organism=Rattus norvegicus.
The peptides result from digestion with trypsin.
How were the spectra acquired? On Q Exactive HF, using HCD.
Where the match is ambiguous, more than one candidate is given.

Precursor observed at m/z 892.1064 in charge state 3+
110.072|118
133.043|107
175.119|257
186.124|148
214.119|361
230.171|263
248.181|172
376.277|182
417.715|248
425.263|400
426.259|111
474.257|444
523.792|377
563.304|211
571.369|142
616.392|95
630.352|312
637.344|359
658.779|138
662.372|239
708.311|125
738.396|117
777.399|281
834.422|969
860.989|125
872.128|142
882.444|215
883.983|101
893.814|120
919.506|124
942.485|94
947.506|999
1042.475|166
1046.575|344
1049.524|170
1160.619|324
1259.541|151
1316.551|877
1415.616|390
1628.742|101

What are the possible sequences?
[TMT6plex]-DFAVDGLVNVVGGC[Carbamidomethyl]C[Carbamidomethyl]GSTPDHIR, probability 0.99

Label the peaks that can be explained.
175.119: y1+ +R
425.263: y3+ +HI
637.344: y5+ +PD
738.396: y6+ +T
882.444: y8+ +GS
1042.475: y9+ +C[Carbamidomethyl]
1316.551: y12+ +GGC[Carbamidomethyl]
658.779: y12++
1415.616: y13+ +V
708.311: y13++
1628.742: y15+ +NV
563.304: b3+ +[TMT6plex]-DFA
662.372: b4+ +V
777.399: b5+ +D
834.422: b6+ +G
947.506: b7+ +L
1046.575: b8+ +V
1160.619: b9+ +N
474.257: b2-H2O+
919.506: a7+
186.124: internal VN-CO
214.119: internal VN
110.072: imm. H
133.043: imm. C(cam)
230.171: whole tag

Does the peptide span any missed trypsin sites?
None were missed.